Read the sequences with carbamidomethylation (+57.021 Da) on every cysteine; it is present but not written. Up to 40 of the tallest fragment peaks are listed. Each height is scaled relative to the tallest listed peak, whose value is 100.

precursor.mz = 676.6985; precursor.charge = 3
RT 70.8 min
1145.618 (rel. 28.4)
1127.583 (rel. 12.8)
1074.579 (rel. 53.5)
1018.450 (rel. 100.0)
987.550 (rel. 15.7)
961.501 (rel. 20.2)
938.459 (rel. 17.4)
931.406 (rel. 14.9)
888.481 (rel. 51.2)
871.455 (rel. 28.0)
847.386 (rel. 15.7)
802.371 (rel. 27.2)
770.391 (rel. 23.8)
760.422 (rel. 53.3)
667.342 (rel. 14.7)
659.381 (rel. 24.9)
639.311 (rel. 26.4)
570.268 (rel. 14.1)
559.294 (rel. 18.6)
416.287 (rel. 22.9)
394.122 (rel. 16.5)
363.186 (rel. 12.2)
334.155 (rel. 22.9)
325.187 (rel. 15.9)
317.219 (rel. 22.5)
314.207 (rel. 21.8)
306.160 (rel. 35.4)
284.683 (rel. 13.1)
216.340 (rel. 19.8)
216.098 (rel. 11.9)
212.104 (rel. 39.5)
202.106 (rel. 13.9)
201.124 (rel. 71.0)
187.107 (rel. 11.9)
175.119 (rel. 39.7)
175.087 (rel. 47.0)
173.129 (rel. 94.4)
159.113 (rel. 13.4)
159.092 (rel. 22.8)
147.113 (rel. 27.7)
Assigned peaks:
y1+ 147.113
y3+ 317.219
y3++ 159.113
y4+ 416.287
y7+ 760.422
y8+ 888.481
y9+ 987.550
y10+ 1074.579
y11+ 1145.618
b2+ 201.124
b3+ 314.207
b5+ 559.294
b7+ 770.391
y8-NH3+ 871.455
a2+ 173.129
internal SV 187.107
internal NP 212.104
internal TN 216.098
internal PNI 325.187
Candidate peptides:
#1 TVLMNPNIASVQTNEVGLK (confident, 99%)
PTMs: none
Monoisotopic mass: 2027.0721 Da
Matched intensity: 54%
Taxon: Mus musculus
Neutral mass: 2027.074 Da
Residues whose order the peaks leave open: T1-V2, M4-N5, P6-N7, T13-E15, G17-L18

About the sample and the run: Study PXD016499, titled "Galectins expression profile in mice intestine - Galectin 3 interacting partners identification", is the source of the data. The sample is from Mus musculus. Sample details: strain: C57BL/6; material: jejunum enterocytes. Digestion was done with trypsin. The fragments were produced by HCD.